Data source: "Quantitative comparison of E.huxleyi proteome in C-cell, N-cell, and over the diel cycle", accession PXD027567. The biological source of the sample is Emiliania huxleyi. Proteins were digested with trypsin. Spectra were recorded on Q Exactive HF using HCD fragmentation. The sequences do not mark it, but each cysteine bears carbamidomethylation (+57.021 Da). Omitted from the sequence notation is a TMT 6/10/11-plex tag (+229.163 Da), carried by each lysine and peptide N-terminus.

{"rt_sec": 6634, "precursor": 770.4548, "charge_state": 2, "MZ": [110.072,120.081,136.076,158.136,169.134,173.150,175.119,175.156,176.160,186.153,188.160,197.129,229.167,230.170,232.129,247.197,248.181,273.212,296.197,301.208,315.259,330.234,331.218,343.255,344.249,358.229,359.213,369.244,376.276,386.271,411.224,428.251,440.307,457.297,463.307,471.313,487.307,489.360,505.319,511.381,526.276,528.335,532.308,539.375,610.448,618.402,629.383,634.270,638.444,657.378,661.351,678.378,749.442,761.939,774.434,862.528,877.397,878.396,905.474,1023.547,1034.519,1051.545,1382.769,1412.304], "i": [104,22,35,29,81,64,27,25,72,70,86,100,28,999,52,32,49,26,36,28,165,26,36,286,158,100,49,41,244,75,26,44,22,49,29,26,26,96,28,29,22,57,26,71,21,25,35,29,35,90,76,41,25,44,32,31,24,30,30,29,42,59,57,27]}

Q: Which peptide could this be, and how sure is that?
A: RYEIMEIK (prob. 0.99)

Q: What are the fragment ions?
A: 136.076: imm. Y, 230.170: cleaved tag, 376.276: y1, 386.271: b1, 489.360: y2, 526.276: b6^2, 532.308: b2-NH3, 618.402: y3, 661.351: b3-NH3, 678.378: b3, 749.442: y4, 761.939: parent-NH3^2, 774.434: b4-NH3, 862.528: y5, 905.474: b5-NH3, 1023.547: a6, 1034.519: b6-NH3, 1051.545: b6

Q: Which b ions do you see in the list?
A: b1, b3 and b6.

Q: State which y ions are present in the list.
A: y1, y2, y3, y4 and y5.

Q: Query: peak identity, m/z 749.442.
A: m/z 749.442 is y4: the last 4 residues (MEIK), charge 1+.

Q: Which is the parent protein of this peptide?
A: Light harvesting protein (Lhcf30_1, R1BVJ8), residues 60 to 67; the same sequence is also encoded elsewhere (other genes: 5).